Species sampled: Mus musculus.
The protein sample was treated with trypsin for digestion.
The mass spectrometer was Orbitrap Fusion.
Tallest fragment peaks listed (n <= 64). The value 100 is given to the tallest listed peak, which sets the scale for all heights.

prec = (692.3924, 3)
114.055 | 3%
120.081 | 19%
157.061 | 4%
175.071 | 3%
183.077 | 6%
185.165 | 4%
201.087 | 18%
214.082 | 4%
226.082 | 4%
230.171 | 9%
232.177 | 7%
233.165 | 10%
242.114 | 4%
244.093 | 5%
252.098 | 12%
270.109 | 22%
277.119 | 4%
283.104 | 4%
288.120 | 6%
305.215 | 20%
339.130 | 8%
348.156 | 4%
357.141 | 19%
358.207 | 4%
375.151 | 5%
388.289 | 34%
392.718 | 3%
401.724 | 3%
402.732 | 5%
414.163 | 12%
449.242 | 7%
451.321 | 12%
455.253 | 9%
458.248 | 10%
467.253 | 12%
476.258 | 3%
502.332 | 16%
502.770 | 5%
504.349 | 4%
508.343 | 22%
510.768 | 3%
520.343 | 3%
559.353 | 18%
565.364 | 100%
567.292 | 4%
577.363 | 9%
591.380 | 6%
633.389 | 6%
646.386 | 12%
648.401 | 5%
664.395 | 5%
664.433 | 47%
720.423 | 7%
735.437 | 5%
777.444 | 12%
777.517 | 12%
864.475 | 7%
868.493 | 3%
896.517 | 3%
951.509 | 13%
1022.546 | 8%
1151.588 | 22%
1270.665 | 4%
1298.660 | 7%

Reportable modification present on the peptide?
Yes, the peptide is modified: acetylation on the N-terminus, a TMTpro tag on K7 and a TMTpro tag on K15.

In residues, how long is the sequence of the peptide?
The peptide has 15 residues.

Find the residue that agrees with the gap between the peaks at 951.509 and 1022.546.
The gap is 71.037, which matches alanine (A), residue mass 71.037.

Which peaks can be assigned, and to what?
b_1 (114.055) | immonium F (120.081) | int(SS-H2O) (157.061) | int(SS) (175.071) | b_2-H2O (183.077) | b_2 (201.087) | b_3-H2O (270.109) | int(EF) (277.119) | b_3 (288.120) | intact tag (305.215) | int(AEF) (348.156) | b_4-H2O (357.141) | b_4 (375.151) | b_5-H2O (414.163) | y_1 (451.321) | b_7-H2O 2+ (467.253) | b_7 2+ (476.258) | int(SK[TMTpro]-H2O) (502.332) | b_8-H2O 2+ (502.770) | int(K[TMTpro]A) (504.349) | y_2 (508.343) | int(SK[TMTpro]) (520.343) | int(GSK[TMTpro]-H2O) (559.353) | y_3 (565.364) | b_9-H2O 2+ (567.292) | int(GSK[TMTpro]) (577.363) | int(SK[TMTpro]A) (591.380) | int(K[TMTpro]AE) (633.389) | int(GSK[TMTpro]A) (648.401) | int(SGSK[TMTpro]) (664.395) | y_4 (664.433) | int(SK[TMTpro]AE) (720.423) | y_5 (777.517) | b_7 (951.509) | b_8 (1022.546) | b_9 (1151.588) | a_10 (1270.665) | b_10 (1298.660)

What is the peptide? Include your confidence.
[Acetyl]-ASSSGSK[TMTpro]AEFIVGGK[TMTpro] [high]

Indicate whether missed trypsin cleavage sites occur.
n = 1; after K7.